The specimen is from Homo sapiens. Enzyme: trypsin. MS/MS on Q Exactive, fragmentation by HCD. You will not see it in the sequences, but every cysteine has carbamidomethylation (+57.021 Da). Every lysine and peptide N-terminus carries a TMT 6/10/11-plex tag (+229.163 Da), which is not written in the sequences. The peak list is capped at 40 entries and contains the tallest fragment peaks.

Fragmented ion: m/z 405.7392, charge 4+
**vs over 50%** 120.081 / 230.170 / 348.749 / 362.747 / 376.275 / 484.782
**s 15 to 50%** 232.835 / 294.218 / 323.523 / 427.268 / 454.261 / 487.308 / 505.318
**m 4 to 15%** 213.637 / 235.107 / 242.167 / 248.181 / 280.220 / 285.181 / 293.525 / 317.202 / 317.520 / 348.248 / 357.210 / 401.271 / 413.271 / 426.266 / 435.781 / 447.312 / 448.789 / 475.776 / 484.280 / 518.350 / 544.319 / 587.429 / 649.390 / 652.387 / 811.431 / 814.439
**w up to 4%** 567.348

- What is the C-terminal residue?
  Lysine, symbol K.

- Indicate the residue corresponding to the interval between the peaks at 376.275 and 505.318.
  The interval measures 129.043 and matches glutamate (E), residue mass 129.043.

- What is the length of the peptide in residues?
  Length: 7 residues.

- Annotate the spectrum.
  376.275: y1 | 505.318: y2 | 652.387: y3 | 587.429: b1 | 294.218: b1++ | 362.747: b2++ | 242.167: b2+++ | 427.268: b3++ | 285.181: b3+++ | 484.782: b4++ | 323.523: b4+++ | 487.308: y2-H2O | 475.776: b4-H2O++ | 120.081: imm. F | 230.170: tag ion

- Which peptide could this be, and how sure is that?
  KHEDFEK
Match confidence: confident, 99%

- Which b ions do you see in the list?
  b1, b2, b3 and b4.

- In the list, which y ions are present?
  y1, y2 and y3.

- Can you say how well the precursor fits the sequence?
  Theoretical m/z 405.7395; mass error -0.6 ppm.